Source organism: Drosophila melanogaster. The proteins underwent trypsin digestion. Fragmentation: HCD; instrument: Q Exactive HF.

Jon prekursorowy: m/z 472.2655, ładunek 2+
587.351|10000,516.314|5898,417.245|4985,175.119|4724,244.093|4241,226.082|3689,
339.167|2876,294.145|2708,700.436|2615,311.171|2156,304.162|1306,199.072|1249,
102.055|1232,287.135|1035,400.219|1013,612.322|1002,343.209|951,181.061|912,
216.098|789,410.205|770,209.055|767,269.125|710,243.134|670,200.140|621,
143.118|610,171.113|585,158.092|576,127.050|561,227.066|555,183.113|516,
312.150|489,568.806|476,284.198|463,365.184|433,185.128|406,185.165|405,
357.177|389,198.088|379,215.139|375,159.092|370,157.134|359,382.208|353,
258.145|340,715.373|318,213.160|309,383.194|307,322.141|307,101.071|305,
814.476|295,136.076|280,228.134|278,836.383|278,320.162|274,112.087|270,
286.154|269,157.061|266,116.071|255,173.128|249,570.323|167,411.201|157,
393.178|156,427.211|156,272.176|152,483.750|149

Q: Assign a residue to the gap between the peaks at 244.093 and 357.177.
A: A gap of 113.084 fits leucine or isoleucine (L/I), residue mass 113.084.

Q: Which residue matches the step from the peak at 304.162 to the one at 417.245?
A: Difference 113.083, in line with leucine or isoleucine (L/I) (residue mass 113.084).

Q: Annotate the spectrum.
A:
y(5)	587.351
y(4)	516.314
y(3)	417.245
y(1)	175.119
b(2)	244.093
b(2)-H2O	226.082
b(3)-H2O	339.167
y(6)	700.436
y(2)	304.162
a(1)	102.055
y(2)-NH3	287.135
y(3)-NH3	400.219
a(2)	216.098
b(4)-H2O	410.205
internal LE	243.134
internal NI-CO	200.140
internal AV-CO	143.118
internal AV	171.113
y(1)-NH3	158.092
b(2)-NH3	227.066
internal IAV	284.198
internal IA	185.128
internal VL-CO	185.165
b(3)	357.177
internal LE-CO	215.139
internal IA-CO	157.134
internal VL	213.160
y(7)	814.476
internal NI	228.134
imm(R-NH3)	112.087
y(2)-H2O	286.154
y(5)-NH3	570.323

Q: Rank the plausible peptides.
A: ENIAVLER [very high, 99%]